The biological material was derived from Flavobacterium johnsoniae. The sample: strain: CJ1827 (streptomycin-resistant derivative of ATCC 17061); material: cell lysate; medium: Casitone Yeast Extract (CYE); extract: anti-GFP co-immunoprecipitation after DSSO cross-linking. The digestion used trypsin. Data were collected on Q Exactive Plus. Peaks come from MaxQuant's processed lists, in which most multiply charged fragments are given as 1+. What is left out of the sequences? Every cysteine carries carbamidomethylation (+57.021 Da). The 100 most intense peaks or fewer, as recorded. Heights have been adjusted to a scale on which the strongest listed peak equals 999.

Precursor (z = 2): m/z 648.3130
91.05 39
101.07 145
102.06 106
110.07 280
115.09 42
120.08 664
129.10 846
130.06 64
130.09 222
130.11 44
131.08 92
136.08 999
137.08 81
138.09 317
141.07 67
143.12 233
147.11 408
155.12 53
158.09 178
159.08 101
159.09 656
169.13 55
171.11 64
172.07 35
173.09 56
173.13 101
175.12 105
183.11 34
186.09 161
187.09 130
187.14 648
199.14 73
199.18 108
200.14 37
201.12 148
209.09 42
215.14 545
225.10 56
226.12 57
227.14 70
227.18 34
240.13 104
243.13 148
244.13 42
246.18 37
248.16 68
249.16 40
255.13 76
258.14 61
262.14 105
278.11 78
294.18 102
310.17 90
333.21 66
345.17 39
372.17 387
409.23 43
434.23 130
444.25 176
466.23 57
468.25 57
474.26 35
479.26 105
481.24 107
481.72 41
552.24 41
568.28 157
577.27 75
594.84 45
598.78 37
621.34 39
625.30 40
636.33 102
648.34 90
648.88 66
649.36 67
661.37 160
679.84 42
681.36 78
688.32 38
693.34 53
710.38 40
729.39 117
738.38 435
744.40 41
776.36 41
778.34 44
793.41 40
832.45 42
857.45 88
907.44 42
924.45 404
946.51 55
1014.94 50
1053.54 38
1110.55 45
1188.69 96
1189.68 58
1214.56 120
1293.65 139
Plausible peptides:
#1 NAWWGISGNYK (99%)
Modifications: none; Elemental formula: C61H82N16O16; Monoisotopic mass: 1294.6095 Da; Share of listed intensity explained: 41%; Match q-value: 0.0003; Taxon: Flavobacterium johnsoniae
Identified fragments: y1 at 147.11, y2 at 310.17, y4 at 481.24, y5 at 568.28, y6 at 681.36, y7 at 738.38, y8 at 924.45, y9 at 1110.55, b2 at 186.09, b3 at 372.17, y1-H2O at 129.10, y1-NH3 at 130.09, y8-NH3 at 907.44, a2 at 158.09, internal-GIS-H2O at 240.13, internal-GIS at 258.14, Imm-Y at 136.08, Imm-W at 159.09, y1-H2O iso1 at 130.11, Imm-Y iso1 at 137.08